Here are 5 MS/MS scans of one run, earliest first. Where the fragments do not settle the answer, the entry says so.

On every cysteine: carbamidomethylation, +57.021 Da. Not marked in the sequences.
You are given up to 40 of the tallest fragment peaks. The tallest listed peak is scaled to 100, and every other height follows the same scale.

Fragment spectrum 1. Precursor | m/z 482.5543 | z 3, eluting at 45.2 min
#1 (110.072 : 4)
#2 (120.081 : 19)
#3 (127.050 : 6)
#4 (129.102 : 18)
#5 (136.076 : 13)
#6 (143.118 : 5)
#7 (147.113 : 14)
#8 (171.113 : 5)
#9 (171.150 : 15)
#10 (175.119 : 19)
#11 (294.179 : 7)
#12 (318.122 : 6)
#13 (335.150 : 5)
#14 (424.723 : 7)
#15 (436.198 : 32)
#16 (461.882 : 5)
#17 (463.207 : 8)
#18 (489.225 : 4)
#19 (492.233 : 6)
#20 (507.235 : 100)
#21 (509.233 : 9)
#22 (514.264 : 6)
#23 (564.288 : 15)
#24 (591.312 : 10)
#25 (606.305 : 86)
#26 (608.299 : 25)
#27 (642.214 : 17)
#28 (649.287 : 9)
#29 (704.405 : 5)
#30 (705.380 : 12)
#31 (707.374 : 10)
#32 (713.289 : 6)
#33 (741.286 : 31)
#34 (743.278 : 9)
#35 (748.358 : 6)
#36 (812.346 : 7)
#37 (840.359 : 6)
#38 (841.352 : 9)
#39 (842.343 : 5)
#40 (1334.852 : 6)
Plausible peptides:
1. GDM[Oxidation]TGAAVVVATCR + a sodium ion in place of a proton (+21.982 Da) (site open)	0.90
Measured neutral mass: 1444.641 Da
Matched peaks:
#1 (110.072 : 4) = ?
#2 (120.081 : 19) = ?
#3 (127.050 : 6) = ?
#4 (129.102 : 18) = ?
#5 (136.076 : 13) = ?
#6 (143.118 : 5) = int(AV-28)
#7 (147.113 : 14) = ?
#8 (171.113 : 5) = int(AV)
#9 (171.150 : 15) = ?
#10 (175.119 : 19) = y(1)
#11 (294.179 : 7) = ?
#12 (318.122 : 6) = y(2)-17
#13 (335.150 : 5) = y(2)
#14 (424.723 : 7) = ?
#15 (436.198 : 32) = y(3)
#16 (461.882 : 5) = ?
#17 (463.207 : 8) = ?
#18 (489.225 : 4) = y(4)-18
#19 (492.233 : 6) = ?
#20 (507.235 : 100) = y(4)
#21 (509.233 : 9) = ?
#22 (514.264 : 6) = ?
#23 (564.288 : 15) = ?
#24 (591.312 : 10) = ?
#25 (606.305 : 86) = y(5)
#26 (608.299 : 25) = ?
#27 (642.214 : 17) = b(7)
#28 (649.287 : 9) = ?
#29 (704.405 : 5) = ?
#30 (705.380 : 12) = y(6)
#31 (707.374 : 10) = ?
#32 (713.289 : 6) = a(8)
#33 (741.286 : 31) = b(8)
#34 (743.278 : 9) = ?
#35 (748.358 : 6) = ?
#36 (812.346 : 7) = ?
#37 (840.359 : 6) = b(9)
#38 (841.352 : 9) = ?
#39 (842.343 : 5) = ?
#40 (1334.852 : 6) = ?

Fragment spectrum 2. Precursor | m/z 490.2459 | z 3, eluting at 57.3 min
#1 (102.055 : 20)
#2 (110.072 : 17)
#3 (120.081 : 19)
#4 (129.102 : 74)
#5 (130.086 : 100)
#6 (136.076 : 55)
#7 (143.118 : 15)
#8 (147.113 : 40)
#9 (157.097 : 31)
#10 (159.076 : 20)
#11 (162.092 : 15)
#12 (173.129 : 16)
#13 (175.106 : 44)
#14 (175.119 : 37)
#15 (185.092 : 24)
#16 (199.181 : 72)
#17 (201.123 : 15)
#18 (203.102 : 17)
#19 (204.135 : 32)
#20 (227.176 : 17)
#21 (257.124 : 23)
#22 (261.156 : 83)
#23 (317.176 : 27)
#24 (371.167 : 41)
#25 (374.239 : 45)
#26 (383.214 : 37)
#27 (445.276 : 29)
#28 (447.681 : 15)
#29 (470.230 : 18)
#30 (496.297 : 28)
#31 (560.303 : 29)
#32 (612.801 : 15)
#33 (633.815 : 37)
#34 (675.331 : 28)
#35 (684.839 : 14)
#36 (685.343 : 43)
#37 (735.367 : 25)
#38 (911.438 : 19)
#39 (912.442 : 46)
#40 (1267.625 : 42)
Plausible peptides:
1. TTANAVTLDDALGGK plus a sodium ion in place of a proton (+21.982 Da), site not determined	0.90
Measured neutral mass: 1467.716 Da
Matched peaks:
#1 (102.055 : 20) = ?
#2 (110.072 : 17) = ?
#3 (120.081 : 19) = ?
#4 (129.102 : 74) = y(1)-18
#5 (130.086 : 100) = y(1)-17
#6 (136.076 : 55) = ?
#7 (143.118 : 15) = ?
#8 (147.113 : 40) = y(1)
#9 (157.097 : 31) = ?
#10 (159.076 : 20) = ?
#11 (162.092 : 15) = ?
#12 (173.129 : 16) = ?
#13 (175.106 : 44) = a(2)
#14 (175.119 : 37) = ?
#15 (185.092 : 24) = b(2)-18
#16 (199.181 : 72) = ?
#17 (201.123 : 15) = ?
#18 (203.102 : 17) = b(2)
#19 (204.135 : 32) = y(2)
#20 (227.176 : 17) = ?
#21 (257.124 : 23) = int(ANA)
#22 (261.156 : 83) = y(3)
#23 (317.176 : 27) = ?
#24 (371.167 : 41) = ?
#25 (374.239 : 45) = y(4)
#26 (383.214 : 37) = ?
#27 (445.276 : 29) = y(5)
#28 (447.681 : 15) = ?
#29 (470.230 : 18) = ?
#30 (496.297 : 28) = ?
#31 (560.303 : 29) = y(6)
#32 (612.801 : 15) = ?
#33 (633.815 : 37) = y(13)^2
#34 (675.331 : 28) = y(14)-18^2
#35 (684.839 : 14) = ?
#36 (685.343 : 43) = ?
#37 (735.367 : 25) = ?
#38 (911.438 : 19) = y(9)
#39 (912.442 : 46) = ?
#40 (1267.625 : 42) = ?

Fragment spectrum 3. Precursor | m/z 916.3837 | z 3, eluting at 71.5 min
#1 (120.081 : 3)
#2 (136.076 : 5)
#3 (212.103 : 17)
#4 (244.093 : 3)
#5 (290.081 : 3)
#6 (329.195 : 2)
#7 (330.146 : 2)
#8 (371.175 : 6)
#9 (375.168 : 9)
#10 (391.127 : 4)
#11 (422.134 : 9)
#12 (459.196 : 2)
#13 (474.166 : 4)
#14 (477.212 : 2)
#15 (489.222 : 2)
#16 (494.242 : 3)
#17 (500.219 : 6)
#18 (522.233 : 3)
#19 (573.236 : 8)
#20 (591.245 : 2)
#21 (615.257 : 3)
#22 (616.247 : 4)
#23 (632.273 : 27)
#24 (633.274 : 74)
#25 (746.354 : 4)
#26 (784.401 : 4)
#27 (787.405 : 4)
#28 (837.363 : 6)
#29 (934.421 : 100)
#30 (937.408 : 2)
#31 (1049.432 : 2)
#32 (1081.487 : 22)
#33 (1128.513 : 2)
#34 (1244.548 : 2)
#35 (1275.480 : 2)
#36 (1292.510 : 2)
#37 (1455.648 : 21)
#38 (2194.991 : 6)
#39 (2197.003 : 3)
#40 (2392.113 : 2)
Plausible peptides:
1. DGAM[Oxidation]TVTDNQN[Deamidated]GAPNYFPNSFCGPR	0.85
Molecular formula: C115H167N33O42S2
Error: -3.5 ppm
Backbone bonds with an ion: 11 of 24
Measured neutral mass: 2746.129 Da
Matched peaks:
#1 (120.081 : 3) = immonium F
#2 (136.076 : 5) = immonium Y
#3 (212.103 : 17) = int(PN)
#4 (244.093 : 3) = b(3)
#5 (290.081 : 3) = ?
#6 (329.195 : 2) = y(3)
#7 (330.146 : 2) = ?
#8 (371.175 : 6) = ?
#9 (375.168 : 9) = int(PNY)
#10 (391.127 : 4) = b(4)
#11 (422.134 : 9) = ?
#12 (459.196 : 2) = y(8)-17^2
#13 (474.166 : 4) = b(5)-18
#14 (477.212 : 2) = ?
#15 (489.222 : 2) = y(4)
#16 (494.242 : 3) = ?
#17 (500.219 : 6) = ?
#18 (522.233 : 3) = int(PNYF)
#19 (573.236 : 8) = b(6)-18
#20 (591.245 : 2) = b(6)
#21 (615.257 : 3) = ?
#22 (616.247 : 4) = ?
#23 (632.273 : 27) = ?
#24 (633.274 : 74) = ?
#25 (746.354 : 4) = ?
#26 (784.401 : 4) = ?
#27 (787.405 : 4) = ?
#28 (837.363 : 6) = y(7)
#29 (934.421 : 100) = y(8)
#30 (937.408 : 2) = ?
#31 (1049.432 : 2) = b(10)
#32 (1081.487 : 22) = y(9)
#33 (1128.513 : 2) = ?
#34 (1244.548 : 2) = y(10)
#35 (1275.480 : 2) = b(13)-17
#36 (1292.510 : 2) = b(13)
#37 (1455.648 : 21) = y(12)
#38 (2194.991 : 6) = ?
#39 (2197.003 : 3) = ?
#40 (2392.113 : 2) = ?

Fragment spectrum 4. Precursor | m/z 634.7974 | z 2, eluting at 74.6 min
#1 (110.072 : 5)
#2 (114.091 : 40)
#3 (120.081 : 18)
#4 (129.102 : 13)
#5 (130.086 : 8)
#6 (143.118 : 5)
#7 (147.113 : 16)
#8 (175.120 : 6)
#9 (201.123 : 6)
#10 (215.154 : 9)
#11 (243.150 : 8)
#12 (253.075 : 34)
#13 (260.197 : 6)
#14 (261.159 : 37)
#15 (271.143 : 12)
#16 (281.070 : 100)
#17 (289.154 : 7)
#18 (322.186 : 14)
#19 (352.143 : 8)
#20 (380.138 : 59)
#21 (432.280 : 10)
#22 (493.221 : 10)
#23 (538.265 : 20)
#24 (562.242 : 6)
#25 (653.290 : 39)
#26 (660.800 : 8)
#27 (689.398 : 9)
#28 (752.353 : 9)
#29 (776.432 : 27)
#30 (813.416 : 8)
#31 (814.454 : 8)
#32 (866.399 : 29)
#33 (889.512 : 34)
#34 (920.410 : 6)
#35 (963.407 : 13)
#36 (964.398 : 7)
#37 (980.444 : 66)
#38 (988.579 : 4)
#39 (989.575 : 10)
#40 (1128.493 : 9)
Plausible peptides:
1. [Acetyl]-VFNNVDSEFR	0.80
Measured neutral mass: 1267.580 Da
Matched peaks:
#1 (110.072 : 5) = ?
#2 (114.091 : 40) = a(1)
#3 (120.081 : 18) = immonium F
#4 (129.102 : 13) = ?
#5 (130.086 : 8) = ?
#6 (143.118 : 5) = ?
#7 (147.113 : 16) = ?
#8 (175.120 : 6) = y(1)
#9 (201.123 : 6) = ?
#10 (215.154 : 9) = ?
#11 (243.150 : 8) = ?
#12 (253.075 : 34) = ?
#13 (260.197 : 6) = ?
#14 (261.159 : 37) = a(2)
#15 (271.143 : 12) = b(2)-18
#16 (281.070 : 100) = ?
#17 (289.154 : 7) = b(2)
#18 (322.186 : 14) = y(2)
#19 (352.143 : 8) = ?
#20 (380.138 : 59) = ?
#21 (432.280 : 10) = ?
#22 (493.221 : 10) = ?
#23 (538.265 : 20) = y(4)
#24 (562.242 : 6) = ?
#25 (653.290 : 39) = y(5)
#26 (660.800 : 8) = ?
#27 (689.398 : 9) = ?
#28 (752.353 : 9) = y(6)
#29 (776.432 : 27) = ?
#30 (813.416 : 8) = ?
#31 (814.454 : 8) = ?
#32 (866.399 : 29) = y(7)
#33 (889.512 : 34) = ?
#34 (920.410 : 6) = ?
#35 (963.407 : 13) = y(8)-17
#36 (964.398 : 7) = ?
#37 (980.444 : 66) = y(8)
#38 (988.579 : 4) = ?
#39 (989.575 : 10) = ?
#40 (1128.493 : 9) = ?

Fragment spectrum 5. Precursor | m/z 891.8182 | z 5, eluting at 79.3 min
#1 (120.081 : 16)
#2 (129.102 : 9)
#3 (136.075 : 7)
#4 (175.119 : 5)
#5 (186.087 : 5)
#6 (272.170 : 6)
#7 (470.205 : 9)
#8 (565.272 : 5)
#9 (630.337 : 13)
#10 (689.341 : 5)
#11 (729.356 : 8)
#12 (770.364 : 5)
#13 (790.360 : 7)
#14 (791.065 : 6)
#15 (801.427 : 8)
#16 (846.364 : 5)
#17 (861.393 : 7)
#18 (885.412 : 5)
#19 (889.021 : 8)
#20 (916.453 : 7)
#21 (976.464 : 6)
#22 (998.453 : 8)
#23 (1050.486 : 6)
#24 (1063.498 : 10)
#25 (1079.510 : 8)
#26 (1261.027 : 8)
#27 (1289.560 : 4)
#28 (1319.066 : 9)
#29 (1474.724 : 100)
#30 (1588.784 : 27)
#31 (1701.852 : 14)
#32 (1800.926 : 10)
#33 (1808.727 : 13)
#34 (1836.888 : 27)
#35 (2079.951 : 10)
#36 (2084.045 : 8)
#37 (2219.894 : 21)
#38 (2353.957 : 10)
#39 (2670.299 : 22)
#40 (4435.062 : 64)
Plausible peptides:
1. QGAFTLETQKYPDAM[Oxidation]N[Deamidated]HCDFPSVVLNPGQLYDHQVVYR	0.45
2. QGAFTLETQKYPDAM[Oxidation]NHCDFPSVVLNPGQLYDHQVVYR with an M+1 precursor	0.40
Measured neutral mass: 4454.055 Da
Matched peaks for the leading candidate:
#1 (120.081 : 16) = immonium F
#2 (129.102 : 9) = ?
#3 (136.075 : 7) = immonium Y
#4 (175.119 : 5) = y(1)
#5 (186.087 : 5) = b(2)
#6 (272.170 : 6) = ?
#7 (470.205 : 9) = ?
#8 (565.272 : 5) = ?
#9 (630.337 : 13) = ?
#10 (689.341 : 5) = y(11)^2
#11 (729.356 : 8) = b(7)-18
#12 (770.364 : 5) = ?
#13 (790.360 : 7) = ?
#14 (791.065 : 6) = ?
#15 (801.427 : 8) = y(6)
#16 (846.364 : 5) = ?
#17 (861.393 : 7) = ?
#18 (885.412 : 5) = ?
#19 (889.021 : 8) = ?
#20 (916.453 : 7) = y(7)
#21 (976.464 : 6) = b(9)
#22 (998.453 : 8) = ?
#23 (1050.486 : 6) = ?
#24 (1063.498 : 10) = y(27)^3
#25 (1079.510 : 8) = y(8)
#26 (1261.027 : 8) = ?
#27 (1289.560 : 4) = ?
#28 (1319.066 : 9) = b(23)-18^2
#29 (1474.724 : 100) = y(12)
#30 (1588.784 : 27) = y(13)
#31 (1701.852 : 14) = y(14)
#32 (1800.926 : 10) = y(15)
#33 (1808.727 : 13) = ?
#34 (1836.888 : 27) = ?
#35 (2079.951 : 10) = ?
#36 (2084.045 : 8) = y(18)
#37 (2219.894 : 21) = ?
#38 (2353.957 : 10) = b(20)-18
#39 (2670.299 : 22) = ?
#40 (4435.062 : 64) = ?

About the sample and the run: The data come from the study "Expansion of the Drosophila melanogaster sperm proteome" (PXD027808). Material from Drosophila melanogaster was analysed. Sample conditions: strain: w1118; material: sperm from seminal vesicles; time: 7 days old; medium: cornmeal medium. enzyme=trypsin. Source instrument: Q Exactive.